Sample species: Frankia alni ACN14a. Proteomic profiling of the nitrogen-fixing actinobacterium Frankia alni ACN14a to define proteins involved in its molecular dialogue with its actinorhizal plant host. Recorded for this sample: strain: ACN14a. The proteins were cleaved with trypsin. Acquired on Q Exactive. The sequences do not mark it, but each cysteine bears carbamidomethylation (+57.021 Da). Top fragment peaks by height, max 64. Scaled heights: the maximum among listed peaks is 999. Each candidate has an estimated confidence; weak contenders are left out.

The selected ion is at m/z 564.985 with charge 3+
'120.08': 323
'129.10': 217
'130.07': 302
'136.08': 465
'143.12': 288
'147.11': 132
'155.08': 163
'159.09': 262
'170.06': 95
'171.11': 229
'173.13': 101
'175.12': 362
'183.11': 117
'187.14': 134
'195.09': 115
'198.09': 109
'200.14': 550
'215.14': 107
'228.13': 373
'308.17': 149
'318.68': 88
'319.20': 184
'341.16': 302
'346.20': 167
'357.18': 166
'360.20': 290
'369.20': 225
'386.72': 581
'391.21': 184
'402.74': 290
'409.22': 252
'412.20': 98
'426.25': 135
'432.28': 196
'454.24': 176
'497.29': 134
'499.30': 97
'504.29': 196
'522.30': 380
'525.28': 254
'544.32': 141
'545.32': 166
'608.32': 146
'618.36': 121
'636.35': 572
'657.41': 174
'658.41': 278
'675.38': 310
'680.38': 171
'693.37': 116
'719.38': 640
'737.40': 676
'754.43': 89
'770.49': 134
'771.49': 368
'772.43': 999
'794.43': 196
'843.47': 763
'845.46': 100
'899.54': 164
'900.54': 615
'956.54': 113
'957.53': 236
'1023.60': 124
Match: HGITINTIAPGWIATK
Assignment confidence: firm, 99%
Formula: C78H125N21O21 | Monoisotopic mass: 1691.9359 Da | Bonds covered: 13 of 15 | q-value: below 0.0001 | Source protein: 3-oxoacyl-[acyl-carrier-protein] reductase (FRAAL3528, Q0RJY9) | Location: 172-187 | Organism: Frankia alni | Precursor neutral mass: 1691.933 Da | Order not fixed by the main ion series: H1-G2, A14-T15
Assignments:
129.10,y1-H2O
143.12,int(GI-CO)
147.11,y1
155.08,int(PG)
159.09,imm(W)
171.11,int(GI)
187.14,int(IT-CO)
195.09,b2
200.14,int(IN-CO)
215.14,int(IT)
228.13,int(IN)
308.17,b3
318.68,b6++
319.20,y3
341.16,int(PGW)
360.20,b7-H2O++
369.20,b7++
386.72,y7++
391.21,b4-H2O
409.22,b4
412.20,int(APGW)
432.28,y4
454.24,int(PGWI)
504.29,b5-H2O
522.30,b5
525.28,int(PGWIA)
618.36,y5
636.35,b6
675.38,y6
719.38,b7-H2O
737.40,b7
754.43,y7-H2O
772.43,y7
843.47,y8